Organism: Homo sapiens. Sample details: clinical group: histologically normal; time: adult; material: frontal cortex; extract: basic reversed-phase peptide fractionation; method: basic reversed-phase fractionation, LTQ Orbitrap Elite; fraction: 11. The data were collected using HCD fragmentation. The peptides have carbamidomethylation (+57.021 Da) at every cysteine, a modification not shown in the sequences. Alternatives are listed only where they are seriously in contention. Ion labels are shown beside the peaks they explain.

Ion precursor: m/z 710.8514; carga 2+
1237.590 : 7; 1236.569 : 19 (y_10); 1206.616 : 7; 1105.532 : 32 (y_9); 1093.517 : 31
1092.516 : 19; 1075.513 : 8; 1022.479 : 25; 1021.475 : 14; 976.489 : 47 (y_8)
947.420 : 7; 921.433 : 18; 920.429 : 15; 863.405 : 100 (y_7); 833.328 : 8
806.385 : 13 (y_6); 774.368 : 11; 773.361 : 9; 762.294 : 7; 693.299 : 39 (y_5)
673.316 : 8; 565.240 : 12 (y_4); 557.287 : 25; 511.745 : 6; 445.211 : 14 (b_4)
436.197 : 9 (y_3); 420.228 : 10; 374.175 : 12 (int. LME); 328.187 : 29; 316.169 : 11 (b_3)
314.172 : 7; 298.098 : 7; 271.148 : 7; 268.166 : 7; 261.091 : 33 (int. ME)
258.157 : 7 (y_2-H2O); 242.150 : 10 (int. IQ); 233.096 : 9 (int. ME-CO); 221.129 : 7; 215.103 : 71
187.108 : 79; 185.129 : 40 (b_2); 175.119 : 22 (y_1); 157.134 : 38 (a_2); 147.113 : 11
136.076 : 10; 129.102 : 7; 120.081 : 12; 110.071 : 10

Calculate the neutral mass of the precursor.
1419.688 Da, the result of (m/z minus 1.00728) times 2.

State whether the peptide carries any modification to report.
No.

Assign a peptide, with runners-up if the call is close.
1. ALMELGIQECTR (prob. 99%)

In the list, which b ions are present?
b2, b3 and b4.

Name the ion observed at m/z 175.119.
What appears at m/z 175.119 is y_1, namely the last residue (R), charge 1+.

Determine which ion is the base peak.
mz=863.405; ion=y_7; description=the last 7 residues (GIQECTR), charge 1+